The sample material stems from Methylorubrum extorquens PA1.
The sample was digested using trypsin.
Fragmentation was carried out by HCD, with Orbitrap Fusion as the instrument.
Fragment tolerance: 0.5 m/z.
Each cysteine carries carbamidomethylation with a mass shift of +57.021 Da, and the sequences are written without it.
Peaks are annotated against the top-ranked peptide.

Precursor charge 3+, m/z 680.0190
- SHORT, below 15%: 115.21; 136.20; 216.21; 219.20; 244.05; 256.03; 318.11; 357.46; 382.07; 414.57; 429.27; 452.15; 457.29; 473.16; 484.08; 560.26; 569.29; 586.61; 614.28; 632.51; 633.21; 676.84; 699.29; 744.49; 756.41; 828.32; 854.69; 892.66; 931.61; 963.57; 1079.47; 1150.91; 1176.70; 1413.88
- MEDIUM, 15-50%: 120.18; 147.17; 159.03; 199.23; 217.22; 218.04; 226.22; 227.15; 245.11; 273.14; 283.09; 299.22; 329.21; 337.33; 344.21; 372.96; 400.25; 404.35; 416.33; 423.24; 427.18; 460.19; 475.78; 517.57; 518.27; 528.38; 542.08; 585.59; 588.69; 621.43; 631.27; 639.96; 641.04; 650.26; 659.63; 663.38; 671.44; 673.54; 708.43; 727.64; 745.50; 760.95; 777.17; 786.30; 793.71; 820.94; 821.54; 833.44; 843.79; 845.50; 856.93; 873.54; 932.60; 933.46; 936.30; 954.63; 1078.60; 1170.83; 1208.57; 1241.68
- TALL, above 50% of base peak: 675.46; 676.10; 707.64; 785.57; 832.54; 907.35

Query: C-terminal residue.
Lysine (K).

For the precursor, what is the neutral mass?
Applying (m/z − 1.00728) × 3 yields 2037.035 Da.

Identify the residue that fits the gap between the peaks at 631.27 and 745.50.
gap=114.23; residue=asparagine (N); residue mass=114.04

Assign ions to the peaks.
- F immonium, 120.18
- y1, 147.17
- W immonium, 159.03
- b2, 216.21
- a3, 245.11
- b3, 273.14
- b4, 344.21
- y3, 404.35
- b5-H2O, 473.16
- y4, 518.27
- y10 2+, 588.69
- y5, 631.27
- b8-H2O, 744.49
- y6, 745.50
- b15 2+, 760.95
- y7, 832.54
- y7 iso1, 833.44
- y8, 931.61
- y9, 1078.60
- y9 iso1, 1079.47

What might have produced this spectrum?
TNGAFLSATPFVSNINWAK
Confidence: 99%

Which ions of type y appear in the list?
y1, y3, y4, y5, y6, y7, y8, y9 and y10.